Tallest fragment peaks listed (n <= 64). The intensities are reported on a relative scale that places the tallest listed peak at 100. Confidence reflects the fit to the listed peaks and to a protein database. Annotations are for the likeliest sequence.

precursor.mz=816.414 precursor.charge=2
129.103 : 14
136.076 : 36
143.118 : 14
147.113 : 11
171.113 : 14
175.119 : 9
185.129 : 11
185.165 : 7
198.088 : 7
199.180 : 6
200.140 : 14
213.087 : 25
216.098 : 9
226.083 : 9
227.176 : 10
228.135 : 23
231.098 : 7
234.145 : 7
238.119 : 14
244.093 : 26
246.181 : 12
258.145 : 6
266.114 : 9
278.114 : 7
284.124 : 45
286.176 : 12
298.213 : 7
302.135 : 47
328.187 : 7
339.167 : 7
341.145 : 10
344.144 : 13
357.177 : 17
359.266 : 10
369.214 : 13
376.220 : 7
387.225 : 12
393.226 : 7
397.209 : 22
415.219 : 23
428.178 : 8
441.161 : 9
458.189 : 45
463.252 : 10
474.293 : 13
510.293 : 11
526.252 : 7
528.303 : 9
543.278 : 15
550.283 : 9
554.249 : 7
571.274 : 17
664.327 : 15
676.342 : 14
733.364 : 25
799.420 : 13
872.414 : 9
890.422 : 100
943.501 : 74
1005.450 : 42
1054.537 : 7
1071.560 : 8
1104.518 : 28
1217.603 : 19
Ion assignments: y1 147.113; y4 376.220; y5 463.252; y6 550.283; y7 664.327; y9 890.422; y10 1005.450; y11 1104.518; y12 1217.603; b2 231.098; b3 302.135; b4 415.219; b5 528.303; y1-H2O 129.103; y2-H2O 200.140; y9-H2O 872.414; b2-H2O 213.087; b3-H2O 284.124; b4-H2O 397.209; b5-H2O 510.293; a4 387.225; internal AL 185.129; internal LL-CO 199.180; internal EN-CO 216.098; internal EN-H2O 226.083; internal LL 227.176; internal EN 244.093; internal TAL 286.176; internal ALL 298.213; internal LVD 328.187; internal PEN 341.145; internal PENS 428.178
Best match: ETALLVDPENSSSAAK, confident
PTMs: none; Chemical formula: C68H114N18O28; Theoretical neutral mass: 1630.8050 Da; Explained intensity: 55%; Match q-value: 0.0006; Stretches of unproven order: E1-T2, P8-E9, S13-A15

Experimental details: The digesting enzyme was trypsin. These are HCD spectra acquired on Q Exactive.